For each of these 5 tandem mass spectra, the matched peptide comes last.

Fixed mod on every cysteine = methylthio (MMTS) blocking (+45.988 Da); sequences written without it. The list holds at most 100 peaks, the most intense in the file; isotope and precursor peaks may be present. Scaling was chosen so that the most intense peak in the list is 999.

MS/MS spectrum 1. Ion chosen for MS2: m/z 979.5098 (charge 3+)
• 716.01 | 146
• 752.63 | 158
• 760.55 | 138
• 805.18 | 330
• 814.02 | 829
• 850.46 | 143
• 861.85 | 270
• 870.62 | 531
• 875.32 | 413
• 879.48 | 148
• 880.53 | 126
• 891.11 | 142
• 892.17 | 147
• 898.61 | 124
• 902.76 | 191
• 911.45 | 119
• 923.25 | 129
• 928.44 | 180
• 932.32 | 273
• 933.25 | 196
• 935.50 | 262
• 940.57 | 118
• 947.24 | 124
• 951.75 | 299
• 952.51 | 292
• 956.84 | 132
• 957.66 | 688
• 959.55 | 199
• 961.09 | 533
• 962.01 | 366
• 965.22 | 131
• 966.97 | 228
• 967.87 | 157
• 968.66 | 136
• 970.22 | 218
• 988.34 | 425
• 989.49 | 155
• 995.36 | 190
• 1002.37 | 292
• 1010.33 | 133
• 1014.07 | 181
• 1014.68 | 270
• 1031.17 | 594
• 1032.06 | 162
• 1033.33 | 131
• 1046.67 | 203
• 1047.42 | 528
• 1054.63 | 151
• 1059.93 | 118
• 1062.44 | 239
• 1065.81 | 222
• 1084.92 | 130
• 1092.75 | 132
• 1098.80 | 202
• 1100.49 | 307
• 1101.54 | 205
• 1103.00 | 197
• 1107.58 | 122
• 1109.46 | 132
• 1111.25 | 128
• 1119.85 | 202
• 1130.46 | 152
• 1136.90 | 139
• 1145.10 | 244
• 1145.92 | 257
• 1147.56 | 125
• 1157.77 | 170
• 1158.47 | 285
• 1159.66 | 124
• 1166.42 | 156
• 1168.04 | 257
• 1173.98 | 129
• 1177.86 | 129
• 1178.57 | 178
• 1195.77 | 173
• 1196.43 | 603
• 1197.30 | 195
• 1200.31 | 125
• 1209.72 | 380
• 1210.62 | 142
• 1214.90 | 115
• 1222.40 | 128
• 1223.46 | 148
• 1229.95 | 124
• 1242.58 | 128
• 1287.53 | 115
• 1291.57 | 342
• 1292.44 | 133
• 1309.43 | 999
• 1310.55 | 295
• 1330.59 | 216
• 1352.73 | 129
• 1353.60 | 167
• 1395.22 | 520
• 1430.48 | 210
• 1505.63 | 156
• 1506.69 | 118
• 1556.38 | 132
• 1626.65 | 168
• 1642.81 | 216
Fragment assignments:
y13 2+ 716.01
y15 2+ 814.02
y16 2+ 870.62
y7 875.32
b9 932.32
b9 isotope 933.25
y8 988.34
y8 isotope 989.49
y18 2+ 1002.37
b20 2+ 1031.17
b10 1033.33
b22 2+ 1145.10
y10 1158.47
y10 isotope 1159.66
b11 1196.43
b11 isotope 1197.30
b23 2+ 1209.72
b12-H2O 1291.57
b12-H2O isotope 1292.44
b12 1309.43
b12 isotope 1310.55
b25 2+ 1330.59
b26 2+ 1395.22
b14 1505.63
b14 isotope 1506.69
y15 1626.65
Putative peptide: VLEGEGFSITYLPVGTNGIIDLEELEK with an M+1 precursor
Estimated probability: 0.90

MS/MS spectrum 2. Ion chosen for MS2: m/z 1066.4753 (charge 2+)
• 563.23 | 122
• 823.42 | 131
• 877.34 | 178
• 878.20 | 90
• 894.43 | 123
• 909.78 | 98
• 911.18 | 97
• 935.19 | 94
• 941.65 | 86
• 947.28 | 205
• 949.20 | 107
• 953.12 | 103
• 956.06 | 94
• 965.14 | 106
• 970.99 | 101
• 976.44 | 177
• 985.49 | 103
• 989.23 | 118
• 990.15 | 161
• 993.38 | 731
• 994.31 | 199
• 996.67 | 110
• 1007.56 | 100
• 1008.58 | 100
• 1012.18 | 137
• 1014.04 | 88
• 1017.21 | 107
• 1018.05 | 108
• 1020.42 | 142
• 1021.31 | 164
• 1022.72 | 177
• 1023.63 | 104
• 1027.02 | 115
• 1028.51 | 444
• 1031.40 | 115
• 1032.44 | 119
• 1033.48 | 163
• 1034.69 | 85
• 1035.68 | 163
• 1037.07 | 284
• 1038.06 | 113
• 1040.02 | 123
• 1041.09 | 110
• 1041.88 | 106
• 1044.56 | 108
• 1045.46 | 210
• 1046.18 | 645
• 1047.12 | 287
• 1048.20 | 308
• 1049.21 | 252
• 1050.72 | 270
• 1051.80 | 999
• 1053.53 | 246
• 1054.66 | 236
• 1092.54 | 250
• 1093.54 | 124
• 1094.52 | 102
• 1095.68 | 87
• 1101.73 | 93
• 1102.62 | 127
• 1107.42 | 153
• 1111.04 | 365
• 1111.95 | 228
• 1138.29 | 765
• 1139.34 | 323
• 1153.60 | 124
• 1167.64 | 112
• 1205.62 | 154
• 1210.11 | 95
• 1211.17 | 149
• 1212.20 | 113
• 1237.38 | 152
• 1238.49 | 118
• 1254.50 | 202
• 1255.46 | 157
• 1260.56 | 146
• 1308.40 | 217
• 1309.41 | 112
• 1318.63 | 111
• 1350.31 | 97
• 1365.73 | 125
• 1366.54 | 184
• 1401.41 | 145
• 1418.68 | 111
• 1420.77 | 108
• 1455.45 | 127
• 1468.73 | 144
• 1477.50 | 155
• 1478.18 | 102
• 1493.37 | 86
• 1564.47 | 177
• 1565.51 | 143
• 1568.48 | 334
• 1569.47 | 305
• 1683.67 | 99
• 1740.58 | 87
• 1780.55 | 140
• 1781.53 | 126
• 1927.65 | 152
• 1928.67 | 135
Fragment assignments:
b5 563.23
b7 823.42
y7 or b8-NH3 877.34
b8 894.43
b9 993.38
b9 isotope 994.31
b10 1107.42
y9 1138.29
y9 isotope 1139.34
y10 1237.38
y10 isotope 1238.49
b11 1254.50
b11 isotope 1255.46
y11 1308.40
y11 isotope 1309.41
b12 1401.41
b13 1564.47
b13 isotope 1565.51
y13 1568.48
y13 isotope 1569.47
y14 1683.67
y15 1740.58
b15 1780.55
b15 isotope 1781.53
b16 1927.65
b16 isotope 1928.67
Putative peptide: YNLGDPYAVNFFYSEFQG with an M+1 precursor
Estimated probability: 0.95

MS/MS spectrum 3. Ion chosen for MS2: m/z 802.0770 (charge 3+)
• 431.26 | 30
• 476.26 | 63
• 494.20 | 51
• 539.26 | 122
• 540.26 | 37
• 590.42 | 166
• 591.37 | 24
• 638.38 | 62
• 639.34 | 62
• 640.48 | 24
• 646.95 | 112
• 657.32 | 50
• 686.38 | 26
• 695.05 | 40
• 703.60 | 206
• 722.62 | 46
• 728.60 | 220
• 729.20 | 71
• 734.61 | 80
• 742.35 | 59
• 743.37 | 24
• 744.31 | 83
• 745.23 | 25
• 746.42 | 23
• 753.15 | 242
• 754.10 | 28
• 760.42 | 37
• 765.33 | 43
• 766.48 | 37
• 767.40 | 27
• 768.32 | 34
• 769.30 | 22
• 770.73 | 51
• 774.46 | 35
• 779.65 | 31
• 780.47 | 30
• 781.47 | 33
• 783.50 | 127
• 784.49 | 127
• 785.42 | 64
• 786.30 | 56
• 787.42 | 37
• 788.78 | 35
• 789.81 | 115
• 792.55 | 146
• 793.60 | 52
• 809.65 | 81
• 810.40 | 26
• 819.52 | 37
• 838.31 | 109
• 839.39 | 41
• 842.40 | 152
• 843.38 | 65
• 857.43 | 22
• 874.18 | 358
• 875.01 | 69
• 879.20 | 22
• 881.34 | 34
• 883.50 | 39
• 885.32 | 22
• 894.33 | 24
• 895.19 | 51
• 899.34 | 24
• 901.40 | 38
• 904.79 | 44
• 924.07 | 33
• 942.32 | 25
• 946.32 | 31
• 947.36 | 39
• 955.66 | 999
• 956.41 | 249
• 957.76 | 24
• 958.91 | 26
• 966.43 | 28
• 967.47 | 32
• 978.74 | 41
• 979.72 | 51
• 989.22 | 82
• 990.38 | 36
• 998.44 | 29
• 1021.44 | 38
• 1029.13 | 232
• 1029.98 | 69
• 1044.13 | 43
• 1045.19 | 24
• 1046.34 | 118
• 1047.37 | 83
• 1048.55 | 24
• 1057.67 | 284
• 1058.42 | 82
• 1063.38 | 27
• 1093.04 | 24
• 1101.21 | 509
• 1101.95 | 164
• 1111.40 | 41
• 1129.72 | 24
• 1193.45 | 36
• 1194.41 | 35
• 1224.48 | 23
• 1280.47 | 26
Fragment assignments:
b5 494.20
y5 539.26
y5 isotope 540.26
y11 2+ 590.42
y12 2+ 646.95
b6 657.32
y13 2+ 703.60
y14 2+ 753.15
b14 2+ 783.50
y15 2+ 809.65
y8 838.31
y8 isotope 839.39
y16 2+ 874.18
b8 899.34
y17 2+ 955.66
y9 966.43
b9 998.44
y18 2+ 1029.13
y19 2+ 1057.67
y20 2+ 1101.21
Putative peptide: SDSGFYELVILNVKPSDAGTYK with an M+1 precursor
Estimated probability: 0.99

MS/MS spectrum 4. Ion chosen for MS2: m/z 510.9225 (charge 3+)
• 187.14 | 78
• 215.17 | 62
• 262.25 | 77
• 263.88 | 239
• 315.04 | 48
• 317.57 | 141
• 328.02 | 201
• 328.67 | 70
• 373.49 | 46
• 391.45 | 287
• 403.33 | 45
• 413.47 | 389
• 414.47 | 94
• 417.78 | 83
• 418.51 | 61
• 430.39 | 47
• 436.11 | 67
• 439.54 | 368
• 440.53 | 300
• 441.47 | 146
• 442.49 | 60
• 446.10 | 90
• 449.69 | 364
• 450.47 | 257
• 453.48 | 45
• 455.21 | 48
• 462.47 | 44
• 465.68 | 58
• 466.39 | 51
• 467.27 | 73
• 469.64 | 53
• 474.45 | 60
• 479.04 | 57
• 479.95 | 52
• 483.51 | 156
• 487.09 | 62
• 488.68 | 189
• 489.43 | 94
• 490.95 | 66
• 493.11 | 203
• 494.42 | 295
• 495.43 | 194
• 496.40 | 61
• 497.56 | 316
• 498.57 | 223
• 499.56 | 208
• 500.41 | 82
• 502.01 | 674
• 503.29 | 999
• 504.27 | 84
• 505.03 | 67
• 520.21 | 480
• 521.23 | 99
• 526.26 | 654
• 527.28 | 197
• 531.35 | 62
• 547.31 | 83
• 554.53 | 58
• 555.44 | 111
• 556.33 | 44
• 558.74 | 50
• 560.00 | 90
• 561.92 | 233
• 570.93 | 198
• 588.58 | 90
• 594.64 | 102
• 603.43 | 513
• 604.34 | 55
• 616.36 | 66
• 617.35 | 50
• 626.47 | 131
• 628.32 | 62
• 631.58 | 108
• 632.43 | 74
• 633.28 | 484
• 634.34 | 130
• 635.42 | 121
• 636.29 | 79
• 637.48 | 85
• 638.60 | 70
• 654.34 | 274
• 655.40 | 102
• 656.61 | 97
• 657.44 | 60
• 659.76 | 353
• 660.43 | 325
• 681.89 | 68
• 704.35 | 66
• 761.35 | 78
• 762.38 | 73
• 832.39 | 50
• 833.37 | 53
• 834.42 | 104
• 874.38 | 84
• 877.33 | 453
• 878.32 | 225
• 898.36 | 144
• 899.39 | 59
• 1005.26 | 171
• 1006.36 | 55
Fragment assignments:
y2 262.25
b5 2+ 263.88
y7 2+ 439.54
b8 2+ 449.69
y8 2+ 503.29
y4 520.21
y4 isotope 521.23
b5 526.26
b5 isotope 527.28
y9 2+ 560.00
b10-H2O 2+ 561.92
b10 2+ 570.93
b11-H2O 2+ 626.47
y5 633.28
y5 isotope 634.34
b6 654.34
b6 isotope 655.40
y7 877.33
y7 isotope 878.32
b8 898.36
b8 isotope 899.39
Putative peptide: RANALQN[+0.9840]ELEESR
Estimated probability: 0.95

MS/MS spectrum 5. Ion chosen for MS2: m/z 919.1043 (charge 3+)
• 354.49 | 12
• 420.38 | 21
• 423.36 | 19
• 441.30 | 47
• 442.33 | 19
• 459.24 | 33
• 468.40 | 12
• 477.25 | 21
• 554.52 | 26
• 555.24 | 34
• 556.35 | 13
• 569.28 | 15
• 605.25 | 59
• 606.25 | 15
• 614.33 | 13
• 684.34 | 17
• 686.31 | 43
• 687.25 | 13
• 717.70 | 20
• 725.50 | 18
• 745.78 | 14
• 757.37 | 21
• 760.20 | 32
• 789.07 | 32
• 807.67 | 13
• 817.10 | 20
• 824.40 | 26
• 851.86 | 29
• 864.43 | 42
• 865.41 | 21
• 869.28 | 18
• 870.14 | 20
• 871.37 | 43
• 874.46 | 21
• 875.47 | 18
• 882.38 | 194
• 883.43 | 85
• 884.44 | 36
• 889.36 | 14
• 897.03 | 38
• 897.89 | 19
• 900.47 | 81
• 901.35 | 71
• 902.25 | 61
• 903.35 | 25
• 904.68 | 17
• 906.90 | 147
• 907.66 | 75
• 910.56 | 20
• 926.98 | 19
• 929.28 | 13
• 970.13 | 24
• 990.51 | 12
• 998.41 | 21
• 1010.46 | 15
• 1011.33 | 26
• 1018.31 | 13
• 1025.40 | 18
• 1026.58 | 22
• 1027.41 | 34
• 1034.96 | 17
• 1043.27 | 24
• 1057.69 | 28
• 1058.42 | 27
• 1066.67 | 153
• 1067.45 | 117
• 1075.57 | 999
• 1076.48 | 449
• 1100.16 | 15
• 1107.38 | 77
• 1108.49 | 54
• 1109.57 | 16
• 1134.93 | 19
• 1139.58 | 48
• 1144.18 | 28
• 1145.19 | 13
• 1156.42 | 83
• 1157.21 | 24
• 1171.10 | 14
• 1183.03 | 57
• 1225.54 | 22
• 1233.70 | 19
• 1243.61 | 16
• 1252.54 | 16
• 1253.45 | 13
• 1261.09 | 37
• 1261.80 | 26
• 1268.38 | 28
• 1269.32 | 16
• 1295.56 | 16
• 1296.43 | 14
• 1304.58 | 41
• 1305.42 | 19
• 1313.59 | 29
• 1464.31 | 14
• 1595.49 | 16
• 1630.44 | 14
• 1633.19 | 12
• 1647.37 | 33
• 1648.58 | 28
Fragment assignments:
b6-H2O 459.24
b6 477.25
y5 555.24
y5 isotope 556.35
b7 605.25
b7 isotope 606.25
y6 686.31
y6 isotope 687.25
b19 2+ 824.40
y8 882.38
y8 isotope 883.43
y19 2+ 970.13
y20 2+ 998.41
y22-H2O 2+ 1066.67
y22 2+ 1075.57
y23 2+ 1139.58
b25 2+ 1144.18
y24 2+ 1183.03
b26 2+ 1225.54
b27 2+ 1261.09
b28 2+ 1304.58
Putative peptide: GSGSTSKPGGSNSNSGGNNPKPVMSYASK with an M+1 precursor
Estimated probability: 0.99

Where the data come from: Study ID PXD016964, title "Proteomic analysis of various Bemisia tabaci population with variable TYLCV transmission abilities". In terms of species, the sample is from Bemisia tabaci. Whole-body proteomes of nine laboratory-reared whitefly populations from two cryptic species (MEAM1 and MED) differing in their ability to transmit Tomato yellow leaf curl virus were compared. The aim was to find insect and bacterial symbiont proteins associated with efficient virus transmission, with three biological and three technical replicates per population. Adults ground in liquid nitrogen, TCA-acetone precipitation, urea solubilisation, DTT reduction, MMTS blocking, trypsin digestion, SPE desalting; nanoLC C18 on LTQ Orbitrap Velos, top-10 DDA, triplicate injections with blanks. Sample details: material: whole adult insects; medium: cotton seedlings. The peptides result from digestion with trypsin. Tandem mass spectra were obtained on LTQ Orbitrap Velos. Fragment masses are of low resolution, good to about 0.5 m/z.